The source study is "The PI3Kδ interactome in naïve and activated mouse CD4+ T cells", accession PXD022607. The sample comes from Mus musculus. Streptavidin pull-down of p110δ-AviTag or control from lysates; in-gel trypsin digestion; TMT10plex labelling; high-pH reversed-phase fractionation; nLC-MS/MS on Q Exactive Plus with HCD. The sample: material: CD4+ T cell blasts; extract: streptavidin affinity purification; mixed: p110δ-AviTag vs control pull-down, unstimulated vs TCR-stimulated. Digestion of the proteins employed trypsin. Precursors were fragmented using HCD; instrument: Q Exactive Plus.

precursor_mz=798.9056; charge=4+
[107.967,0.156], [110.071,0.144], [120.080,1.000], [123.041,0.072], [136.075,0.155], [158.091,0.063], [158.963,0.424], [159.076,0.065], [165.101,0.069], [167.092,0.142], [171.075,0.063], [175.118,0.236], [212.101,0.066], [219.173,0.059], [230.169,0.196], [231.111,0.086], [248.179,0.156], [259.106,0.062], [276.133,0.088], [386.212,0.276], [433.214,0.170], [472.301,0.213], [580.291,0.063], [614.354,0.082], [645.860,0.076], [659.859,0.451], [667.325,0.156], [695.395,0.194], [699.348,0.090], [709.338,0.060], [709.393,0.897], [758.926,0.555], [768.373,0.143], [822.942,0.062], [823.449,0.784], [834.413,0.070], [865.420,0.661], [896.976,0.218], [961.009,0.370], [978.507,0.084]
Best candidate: [TMT6plex]-QLK[TMT6plex]DNTC[Carbamidomethyl]VVEFQFM[Oxidation]LPTSH[Carbamidomethyl]PNR (prob. 0.90)
Modified residues: a TMT 6/10/11-plex tag on the N-terminus, a TMT 6/10/11-plex tag on K3, carbamidomethylation on C7, oxidation on M14 and carbamidomethylation on H19; Elemental formula: C134[13C]8H224N36[15N]2O41S2; Calculated mass: 3191.6262 Da; Precursor mass error: -10.3 ppm; Intensity explained: 76%; Bonds covered: 14 of 21; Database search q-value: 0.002; Protein's organism: Mus musculus; Precursor neutral mass: 3191.593 Da; Residues whose order the peaks leave open: Q1-D4, N5-C7, F13-M14, P20-N21
Ions assigned: F immonium 120.080 | b8^2 709.393 | b10^2 823.449 | y7 865.420 | b9^2 758.926 | b7^2 659.859 | b12^2 961.009 | y3 386.212 | y1 175.118 | b11^2 896.976 | b4^2 472.301 | intact tag 230.169 | y7^2 433.214 | y5 667.325 | H immonium 110.071 | y6 768.373 | int FQ 276.133 | y8 978.507 | int PN 212.101 | y1-NH3 158.091 | y4 580.291